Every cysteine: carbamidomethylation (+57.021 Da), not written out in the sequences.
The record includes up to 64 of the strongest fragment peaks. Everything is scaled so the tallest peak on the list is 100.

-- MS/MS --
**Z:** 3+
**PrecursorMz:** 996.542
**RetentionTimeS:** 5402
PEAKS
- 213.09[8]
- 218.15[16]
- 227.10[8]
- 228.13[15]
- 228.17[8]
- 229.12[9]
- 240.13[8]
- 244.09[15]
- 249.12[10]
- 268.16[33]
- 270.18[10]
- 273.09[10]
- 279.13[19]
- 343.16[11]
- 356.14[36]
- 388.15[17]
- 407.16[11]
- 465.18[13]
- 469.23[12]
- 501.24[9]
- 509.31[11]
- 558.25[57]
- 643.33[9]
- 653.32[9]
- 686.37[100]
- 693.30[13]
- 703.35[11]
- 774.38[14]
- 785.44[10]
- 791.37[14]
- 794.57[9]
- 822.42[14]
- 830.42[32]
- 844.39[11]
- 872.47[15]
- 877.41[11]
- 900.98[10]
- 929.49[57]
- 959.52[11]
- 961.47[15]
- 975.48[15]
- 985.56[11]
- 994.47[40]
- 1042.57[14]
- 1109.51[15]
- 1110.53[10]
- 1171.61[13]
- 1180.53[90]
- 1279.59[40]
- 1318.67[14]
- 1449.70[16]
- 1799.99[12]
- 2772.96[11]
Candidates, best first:
* GAVDYWVAVVKPGTIIFEIGSVPEEIAK (90%)
Modifications: none
Formula: C141H219N31O40
Theoretical neutral mass: 2986.6056 Da
Matched intensity: 39%
Bond coverage: 13 of 27
Organism: Phaeodactylum tricornutum
Stretches of unproven order: G1-V3, Y5-V7, A8-V9, V10-K11, P12-I16, P23-I26, A27-K28
Fragment assignments: 218.15 = y2 | 228.13 = b3 | 270.18 = internal-VAV | 343.16 = b4 | 356.14 = internal-PEE | 465.18 = internal-DYW | 469.23 = internal-PEEI | 686.37 = y6 | 785.44 = y7 | 791.37 = b7 | 844.39 = b8-H2O | 872.47 = y8 | 929.49 = y9 | 961.47 = b9 | 1042.57 = y10 | 1171.61 = y11 | 1318.67 = y12 | 1799.99 = y17

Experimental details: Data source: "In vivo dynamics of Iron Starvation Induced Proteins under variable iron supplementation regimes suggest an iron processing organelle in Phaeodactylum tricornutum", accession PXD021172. The sample originates from Phaeodactylum tricornutum. Conditions of this sample: material: cells. Digested with trypsin. Spectrometer: Q Exactive Plus.